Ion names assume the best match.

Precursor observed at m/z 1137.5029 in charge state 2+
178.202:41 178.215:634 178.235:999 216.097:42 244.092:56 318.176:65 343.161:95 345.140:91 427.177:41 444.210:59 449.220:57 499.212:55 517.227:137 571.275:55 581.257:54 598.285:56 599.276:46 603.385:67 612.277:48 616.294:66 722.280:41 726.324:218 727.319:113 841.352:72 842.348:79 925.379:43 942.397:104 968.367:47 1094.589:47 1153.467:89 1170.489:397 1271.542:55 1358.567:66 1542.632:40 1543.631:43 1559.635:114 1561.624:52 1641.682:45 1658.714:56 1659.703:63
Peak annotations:
318.18 → y3
449.22 → y4
612.28 → y5
726.32 → y7
841.35 → y8
942.40 → y9
1170.49 → y11
1271.54 → y12
1358.57 → y13
1559.64 → y15
1658.71 → y16
517.23 → b5
616.29 → b6
925.38 → y9-NH3
1153.47 → y11-NH3
1542.63 → y15-NH3
1641.68 → y16-NH3
499.21 → b5-H2O
598.29 → b6-H2O
599.28 → b6-NH3
216.10 → internal TN
244.09 → internal NE
343.16 → internal NEV
345.14 → internal TNE
444.21 → internal TNEV
1543.63 → y15-NH3 13C
Best hit: ATTNEVVSNSTPMTN[Deamidated]GGYMNGK, probability 99%
Chemical formula: C92H148N26O37S2
Precursor mass error: -1.2 ppm
Share of listed intensity explained: 49%
Bond coverage: 12 of 21
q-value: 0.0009
Observed mass: 2272.991 Da
Order taken from the database: A1-E5, S8-N9, P12-M13, N20-K22

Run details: Origin (species): Arabidopsis thaliana. Experimental condition: strain: Col-0; method: IP-MS, 140 min gradient, Orbitrap. The protease used was trypsin. Precursors were fragmented using HCD.